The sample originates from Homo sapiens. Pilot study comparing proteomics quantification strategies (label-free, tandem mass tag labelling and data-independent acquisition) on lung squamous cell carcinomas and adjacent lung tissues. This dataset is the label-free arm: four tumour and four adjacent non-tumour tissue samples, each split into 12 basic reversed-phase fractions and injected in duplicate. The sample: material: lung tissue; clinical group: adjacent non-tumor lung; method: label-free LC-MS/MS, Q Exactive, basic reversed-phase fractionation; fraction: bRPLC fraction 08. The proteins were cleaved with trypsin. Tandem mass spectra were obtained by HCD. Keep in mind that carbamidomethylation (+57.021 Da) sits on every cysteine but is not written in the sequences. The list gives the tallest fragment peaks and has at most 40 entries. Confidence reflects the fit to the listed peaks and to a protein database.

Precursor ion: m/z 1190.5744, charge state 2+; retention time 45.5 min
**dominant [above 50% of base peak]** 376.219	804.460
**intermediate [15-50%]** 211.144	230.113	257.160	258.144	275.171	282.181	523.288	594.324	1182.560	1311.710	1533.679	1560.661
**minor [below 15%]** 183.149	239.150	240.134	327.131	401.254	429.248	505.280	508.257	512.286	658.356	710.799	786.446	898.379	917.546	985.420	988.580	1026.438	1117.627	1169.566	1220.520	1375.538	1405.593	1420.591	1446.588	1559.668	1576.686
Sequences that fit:
* [Carbamyl]-KGDTFSCMVGHEALPLAFTQK: 90%
Elemental formula: C104H162N28O32S2 | Monoisotopic mass: 2379.1351 Da | Protein match: Immunoglobulin heavy constant alpha 1 (IGHA1, P01876) | Protein's organism: Homo sapiens | Neutral mass: 2379.134 Da | Order taken from the database: K1-V9, G10-H11, P15-L16, Q20-K21
Explained peaks: y2 = 275.171, y3 = 376.219, y4 = 523.288, y5 = 594.324, y7 = 804.460, y8 = 917.546, y9 = 988.580, y10 = 1117.627, y12 = 1311.710, b14 = 1576.686, y2-H2O = 257.160, y2-NH3 = 258.144, y4-H2O = 505.280, y7-H2O = 786.446, b3-NH3 = 327.131, b12-NH3 = 1375.538, b13-NH3 = 1446.588, b14-NH3 = 1559.668, int LP-CO = 183.149, int LP = 211.144, int TQ = 230.113, int ALP = 282.181, int PLAF = 429.248, int PLAFTQ = 658.356, b14-NH3 iso1 = 1560.661